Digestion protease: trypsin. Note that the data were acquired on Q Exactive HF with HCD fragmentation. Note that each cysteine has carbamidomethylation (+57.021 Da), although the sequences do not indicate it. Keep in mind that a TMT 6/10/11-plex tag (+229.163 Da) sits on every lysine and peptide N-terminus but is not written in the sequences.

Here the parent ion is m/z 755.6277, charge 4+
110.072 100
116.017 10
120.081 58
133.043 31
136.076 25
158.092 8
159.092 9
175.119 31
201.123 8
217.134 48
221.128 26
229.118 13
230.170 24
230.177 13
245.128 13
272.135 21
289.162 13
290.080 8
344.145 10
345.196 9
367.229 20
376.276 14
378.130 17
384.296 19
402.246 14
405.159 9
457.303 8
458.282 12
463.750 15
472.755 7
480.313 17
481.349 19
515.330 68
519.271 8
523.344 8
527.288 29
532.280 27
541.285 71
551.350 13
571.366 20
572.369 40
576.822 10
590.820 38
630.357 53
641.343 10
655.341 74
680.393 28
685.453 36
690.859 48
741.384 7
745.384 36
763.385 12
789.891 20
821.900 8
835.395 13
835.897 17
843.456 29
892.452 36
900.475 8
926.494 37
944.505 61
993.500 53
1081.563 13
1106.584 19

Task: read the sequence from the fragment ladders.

Since the precursor at m/z 755.6277 has charge 4+, its neutral mass is 3018.482 Da.

From the C-terminus, the y series, with water plus one proton (19.018) as its origin:
y1 175.119: +156.101 = R
y2 289.162: +114.043 = N
y3 402.246: +113.084 = L/I
y4 515.330: +113.084 = L/I
y5 630.357: +115.027 = D
y6 745.384: +115.027 = D
y7 892.452: +147.068 = F
y8 993.500: +101.048 = T
y9 1106.584: +113.084 = L/I
From the final y ion to the whole peptide (MH+): 1912.90 = unidentified residues

The b-ion series, read from the N-terminus, with a start of 1.007 (one proton):
b1 367.229: +366.222 = H with the terminal +229.16
b2 480.313: +113.084 = L/I
b3 551.350: +71.037 = A
b4 680.393: +129.043 = E
b5 843.456: +163.063 = Y
b6 944.505: +101.049 = T
b7 1081.563: +137.058 = H

Joining the ladders at b 1081.563 and y 1106.584: 832.35 = unidentified residues

These steps get as far as HLAEYTH[832.35 Da]LTFDDLLNR, leaving the gaps open. I and L are not distinguished.

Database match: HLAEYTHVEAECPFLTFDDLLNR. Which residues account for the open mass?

VEAEC(+57.02)PF accounts for the 832.35 gap (calc. 832.343).
Whole peptide: calculated 3018.475 Da, measured 3018.482.

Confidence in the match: near certain, 99%
Ions assigned:
- 110.072: imm H
- 655.341: b9^2
- 541.285: b7^2
- 515.330: y4
- 944.505: b6
- 120.081: imm F
- 993.500: y8
- 630.357: y5
- 690.859: b10^2
- 217.134: int PF-CO
- 590.820: b8^2
- 926.494: b6-H2O
- 745.384: y6
- 892.452: y7
- 175.119: y1
- 133.043: imm C(cam)
- 843.456: b5
- 680.393: b4
- 532.280: b7-H2O^2
- 136.076: imm Y
- 230.170: tag ion
- 272.135: y2-NH3
- 367.229: b1
- 1106.584: y9
- 480.313: b2
- 835.897: b12^2 13C
- 378.130: int FDD
- 463.750: b6-H2O^2
- 402.246: y3
- 551.350: b3
- 245.128: int PF
- 1081.563: b7
- 835.395: b12^2
- 229.118: int VE
- 289.162: y2
- 344.145: int DDL
- 405.159: int CPF
- 158.092: y1-NH3
- 290.080: int EC
- 201.123: int VE-CO
- 472.755: b6^2